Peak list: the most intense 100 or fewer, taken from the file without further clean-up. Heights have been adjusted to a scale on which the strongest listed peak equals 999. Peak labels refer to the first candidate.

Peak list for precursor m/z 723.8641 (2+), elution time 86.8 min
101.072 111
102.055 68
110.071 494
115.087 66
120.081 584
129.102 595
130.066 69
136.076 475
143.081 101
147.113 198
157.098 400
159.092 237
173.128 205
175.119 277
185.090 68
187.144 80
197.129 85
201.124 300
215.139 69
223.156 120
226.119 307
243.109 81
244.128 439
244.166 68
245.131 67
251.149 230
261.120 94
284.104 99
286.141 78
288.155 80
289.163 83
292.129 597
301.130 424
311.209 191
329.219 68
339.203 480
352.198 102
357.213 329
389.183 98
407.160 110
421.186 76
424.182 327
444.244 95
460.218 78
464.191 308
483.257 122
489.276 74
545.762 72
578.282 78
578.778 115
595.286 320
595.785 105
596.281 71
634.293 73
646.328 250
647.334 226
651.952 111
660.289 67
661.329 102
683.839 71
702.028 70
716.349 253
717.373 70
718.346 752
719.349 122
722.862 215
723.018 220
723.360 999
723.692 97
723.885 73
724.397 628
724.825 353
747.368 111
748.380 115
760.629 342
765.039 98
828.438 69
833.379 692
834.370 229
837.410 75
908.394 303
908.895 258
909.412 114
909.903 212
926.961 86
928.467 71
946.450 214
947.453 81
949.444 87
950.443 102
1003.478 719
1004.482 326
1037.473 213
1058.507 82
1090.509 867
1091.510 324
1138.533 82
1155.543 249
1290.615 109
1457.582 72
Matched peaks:
a1 129.102
b1 157.098
y1 175.119
b2-H2O 226.119
b2 244.128
b2 13C 245.131
internal-GLD 286.141
internal-SLS 288.155
y2 289.163
a3 329.219
b3-H2O 339.203
b3 357.213
b4 444.244
b5-H2O 483.257
y4 489.276
y11^2 545.762
y6 661.329
y7 718.346
y7 13C 719.349
y8 833.379
y9 946.450
y9 13C 947.453
y10 1003.478
y10 13C 1004.482
y11 1090.509
y11 13C 1091.510
y13 1290.615
Interpretation: [+43.0058]-LSLSGLDGGDSINR, 99%
PTMs: carbamylation on the N-terminus | Calculated monoisotopic mass: 1445.7110 Da | Error: +1.8 ppm | Bonds covered: 11 of 13 | Residues the ladder does not order: G9-D10, S11-I12

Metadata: The analysed material came from Homo sapiens. Conditions of this sample: strain: U2OS; treatment: hydroxyurea; time: 2 h; extract: His10-SUMO-2 conjugate purification (denaturing). The protease here was trypsin. The fragmentation method was HCD.